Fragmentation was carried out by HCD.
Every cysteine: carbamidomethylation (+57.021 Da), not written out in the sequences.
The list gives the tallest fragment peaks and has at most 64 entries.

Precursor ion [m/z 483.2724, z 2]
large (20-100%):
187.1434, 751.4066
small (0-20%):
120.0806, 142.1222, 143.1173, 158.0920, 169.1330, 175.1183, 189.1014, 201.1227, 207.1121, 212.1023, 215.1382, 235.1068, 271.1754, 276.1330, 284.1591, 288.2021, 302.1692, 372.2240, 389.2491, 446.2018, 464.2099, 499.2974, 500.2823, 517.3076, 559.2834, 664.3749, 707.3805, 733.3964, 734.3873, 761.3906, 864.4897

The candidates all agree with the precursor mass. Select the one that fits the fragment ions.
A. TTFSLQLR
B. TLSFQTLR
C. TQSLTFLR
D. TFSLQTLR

Option: B; peptide: TLSFQTLR. In terms of matched b and y ions, the counts are 3 for A, 9 for B, 3 for C and 5 for D.

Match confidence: 99%
Peak annotations: 120.0806 [immonium F] | 158.0920 [y1-NH3+] | 175.1183 [y1+] | 187.1434 [a2+] | 201.1227 [internal LS] | 207.1121 [internal SF-CO] | 215.1382 [b2+] | 235.1068 [internal SF] | 271.1754 [y2-NH3+] | 276.1330 [internal FQ] | 284.1591 [b3-H2O+] | 288.2021 [y2+] | 302.1692 [b3+] | 372.2240 [y3-NH3+] | 389.2491 [y3+] | 464.2099 [internal SFQT] | 499.2974 [y4-H2O+] | 500.2823 [y4-NH3+] | 517.3076 [y4+] | 559.2834 [b5-H2O+] | 664.3749 [y5+] | 733.3964 [y6-H2O+] | 734.3873 [y6-NH3+] | 751.4066 [y6+] | 864.4897 [y7+]